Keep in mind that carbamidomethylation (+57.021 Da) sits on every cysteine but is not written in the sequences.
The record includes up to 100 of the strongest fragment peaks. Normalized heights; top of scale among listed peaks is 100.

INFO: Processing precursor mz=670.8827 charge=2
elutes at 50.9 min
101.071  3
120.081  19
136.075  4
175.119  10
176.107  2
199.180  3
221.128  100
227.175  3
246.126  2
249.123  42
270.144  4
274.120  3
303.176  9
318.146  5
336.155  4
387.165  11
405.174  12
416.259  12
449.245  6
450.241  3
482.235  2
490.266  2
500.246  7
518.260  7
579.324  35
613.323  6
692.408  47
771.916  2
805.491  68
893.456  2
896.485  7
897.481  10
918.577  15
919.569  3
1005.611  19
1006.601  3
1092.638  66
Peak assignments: [(101.07, "imm. Q"), (120.08, "imm. F"), (136.08, "imm. Y"), (175.12, "y1"), (199.18, "IL-CO internal"), (221.13, "a2"), (227.18, "IL internal"), (249.12, "b2"), (303.18, "y2"), (318.15, "b3-H2O"), (336.16, "b3"), (405.17, "b4-H2O"), (416.26, "y3"), (518.26, "b5-H2O"), (579.32, "y4"), (692.41, "y5"), (805.49, "y6"), (918.58, "y7"), (1005.61, "y8"), (1092.64, "y9")]
Top hit: TFSSILLYIQR (0.99)
Elemental formula: C63H101N15O17 | Monoisotopic mass: 1339.7500 Da | Error: +0.6 ppm | Explained intensity: 86% | Bonds covered: 9 of 10 | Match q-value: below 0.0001 | Taxon: Nezara viridula | Order taken from the database: T1-F2

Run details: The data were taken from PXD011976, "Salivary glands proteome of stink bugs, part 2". Species of origin: Nezara viridula. Salivary glands from four mature females dissected, crushed and sonicated in extraction buffer; reduced, alkylated, cleaned up with a 2D Clean-Up Kit, digested in solution with trypsin; LC-MS/MS on Q Exactive Plus, positive ion mode. The sample: material: salivary glands; sex and stage: mature female; extract: soluble protein extract, trypsin digest. Digestion of the proteins employed trypsin. Tandem mass spectra were obtained on Q Exactive Plus.